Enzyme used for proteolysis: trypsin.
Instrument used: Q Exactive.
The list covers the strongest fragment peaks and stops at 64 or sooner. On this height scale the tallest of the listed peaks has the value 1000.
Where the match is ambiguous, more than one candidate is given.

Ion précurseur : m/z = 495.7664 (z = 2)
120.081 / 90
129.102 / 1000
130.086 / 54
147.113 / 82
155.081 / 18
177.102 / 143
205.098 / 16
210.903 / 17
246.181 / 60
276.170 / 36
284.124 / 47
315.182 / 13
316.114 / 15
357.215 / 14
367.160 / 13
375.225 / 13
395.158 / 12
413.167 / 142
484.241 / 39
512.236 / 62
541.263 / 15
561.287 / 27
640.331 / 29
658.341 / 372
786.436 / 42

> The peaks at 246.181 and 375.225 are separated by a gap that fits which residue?
That is a gap of 129.044, so it matches glutamate (E) (residue mass 129.043).

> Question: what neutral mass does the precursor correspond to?
989.518 Da, the result of (m/z minus 1.00728) times 2.

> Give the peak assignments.
147.113 = y1 +K, 246.181 = y2 +V, 375.225 = y3 +E, 561.287 = y5 +GE, 658.341 = y6 +P, 786.436 = y7 +K, 205.098 = b2 +GF, 129.102 = y1-H2O, 130.086 = y1-NH3, 357.215 = y3-H2O, 640.331 = y6-H2O, 315.182 = b3-H2O, 177.102 = a2, 155.081 = internal PG, 276.170 = internal FK, 284.124 = internal PGE, 316.114 = internal GEE, 413.167 = internal PGEE, 512.236 = internal PGEEV, 120.081 = F immonium

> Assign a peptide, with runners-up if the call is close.
GFKPGEEVK
Reliability: very high, 99%
Also possible: none in contention

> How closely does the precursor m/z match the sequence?
The deviation from the calculated m/z of 495.7664 is +0.1 ppm.

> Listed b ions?
b2.

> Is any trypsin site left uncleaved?
The peptide contains none.

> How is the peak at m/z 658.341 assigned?
The peak at m/z 658.341 is the ion y6, which here means the last 6 residues (PGEEVK), charge 1+.